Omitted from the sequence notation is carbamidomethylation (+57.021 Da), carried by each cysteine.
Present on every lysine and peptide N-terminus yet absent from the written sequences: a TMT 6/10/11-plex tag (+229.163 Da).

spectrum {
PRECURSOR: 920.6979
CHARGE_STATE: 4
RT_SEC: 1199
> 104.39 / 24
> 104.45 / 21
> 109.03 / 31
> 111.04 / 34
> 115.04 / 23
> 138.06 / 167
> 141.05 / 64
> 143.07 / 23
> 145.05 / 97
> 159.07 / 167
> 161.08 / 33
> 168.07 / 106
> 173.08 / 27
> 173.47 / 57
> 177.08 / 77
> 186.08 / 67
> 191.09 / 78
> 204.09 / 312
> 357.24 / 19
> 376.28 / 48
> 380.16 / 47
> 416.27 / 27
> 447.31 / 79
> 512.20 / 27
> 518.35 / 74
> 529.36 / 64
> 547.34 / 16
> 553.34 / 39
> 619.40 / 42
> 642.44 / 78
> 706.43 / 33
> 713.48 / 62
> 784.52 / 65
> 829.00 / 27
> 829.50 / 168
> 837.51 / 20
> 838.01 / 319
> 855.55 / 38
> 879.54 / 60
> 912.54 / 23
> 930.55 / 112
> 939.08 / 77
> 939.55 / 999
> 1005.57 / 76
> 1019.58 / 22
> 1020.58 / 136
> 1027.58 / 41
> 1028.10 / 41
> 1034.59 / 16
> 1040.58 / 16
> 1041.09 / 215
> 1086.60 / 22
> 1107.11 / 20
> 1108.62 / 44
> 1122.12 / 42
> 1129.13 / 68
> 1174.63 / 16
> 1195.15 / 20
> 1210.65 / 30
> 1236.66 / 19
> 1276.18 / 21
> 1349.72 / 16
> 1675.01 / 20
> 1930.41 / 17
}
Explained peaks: {"376.28": "y1 +K", "447.31": "y2 +A", "518.35": "y3 +A", "619.40": "y4 +T", "706.43": "y5 +S", "416.27": "b2 +SV", "529.36": "b3 +I", "642.44": "b4 +I", "713.48": "b5 +A", "784.52": "b6 +A", "855.55": "b7 +A", "138.06": "HexNAc fragment oxonium", "168.07": "HexNAc-2H2O oxonium", "186.08": "HexNAc-H2O oxonium", "204.09": "HexNAc oxonium", "512.20": "HexHexNAcFuc oxonium", "838.01": "Y0++", "939.55": "Y1++", "1041.09": "Y2++", "1122.12": "Y3++", "1675.01": "Y0"}
Match: SVIIAAANSTAAK with an N-glycan of about 2003 Da, composition not settled, taking the precursor as the M+2 isotope peak - 0.90
Observed mass: 3678.762 Da

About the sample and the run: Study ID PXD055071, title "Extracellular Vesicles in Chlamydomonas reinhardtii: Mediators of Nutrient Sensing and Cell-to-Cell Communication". The sample comes from Chlamydomonas reinhardtii. Recorded for this sample: material: extracellular vesicles from culture medium. Protease for the digest: trypsin. Recorded with HCD fragmentation (instrument: Orbitrap Fusion).